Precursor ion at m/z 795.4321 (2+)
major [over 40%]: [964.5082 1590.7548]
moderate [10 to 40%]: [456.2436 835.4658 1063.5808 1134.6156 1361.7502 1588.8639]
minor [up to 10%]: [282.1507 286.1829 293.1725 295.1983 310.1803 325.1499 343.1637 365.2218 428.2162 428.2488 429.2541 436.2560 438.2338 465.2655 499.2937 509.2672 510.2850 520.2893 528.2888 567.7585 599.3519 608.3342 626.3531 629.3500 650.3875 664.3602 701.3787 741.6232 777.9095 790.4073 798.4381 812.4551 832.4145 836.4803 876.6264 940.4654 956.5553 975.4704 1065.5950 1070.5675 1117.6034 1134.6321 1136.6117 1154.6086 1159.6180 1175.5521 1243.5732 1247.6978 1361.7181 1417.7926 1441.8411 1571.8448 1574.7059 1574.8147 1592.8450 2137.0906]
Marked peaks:
  365.2218 y3 +AFK
  436.2560 y4 +A
  650.3875 y5 +K(hib)
  835.4658 y7 +NA
  964.5082 y8 +E
  1063.5808 y9 +V
  1134.6156 y10 +A
  1247.6978 y11 +L
  1361.7502 y12 +N
  343.1637 b3 +EVN
  456.2436 b4 +L
  626.3531 b6 +AV
  940.4654 b9 +ENA
  1154.6086 b10 +K(hib)
  1117.6034 y10-NH3
  325.1499 b3-H2O
  438.2338 b4-H2O
  509.2672 b5-H2O
  608.3342 b6-H2O
  1136.6117 b10-H2O
  428.2488 a4
Possible sequences:
* EVNLAVENAK(hib)AAFK | strong, 90%
Modified residues: hydroxyisobutyrylation on K10 | Monoisotopic mass: 1588.8461 Da | Error: +2.2 ppm | Backbone bonds with an ion: 9 of 13 | Source protein: 4-trimethylaminobutyraldehyde dehydrogenase (Aldh9a1, Q9JLJ2) | Protein positions: 50-63 | Observed mass: 1588.850 Da

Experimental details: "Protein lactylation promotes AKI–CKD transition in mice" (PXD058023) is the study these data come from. The sample was taken from Mus musculus. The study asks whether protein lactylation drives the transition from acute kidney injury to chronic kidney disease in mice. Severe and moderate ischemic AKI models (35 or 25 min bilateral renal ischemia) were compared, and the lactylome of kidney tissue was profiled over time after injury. Sample details: material: kidney. Cleavage enzyme: trypsin. The peptides were measured on timsTOF Pro. Fragment peaks have been charge-reduced to 1+ wherever their charge could be determined.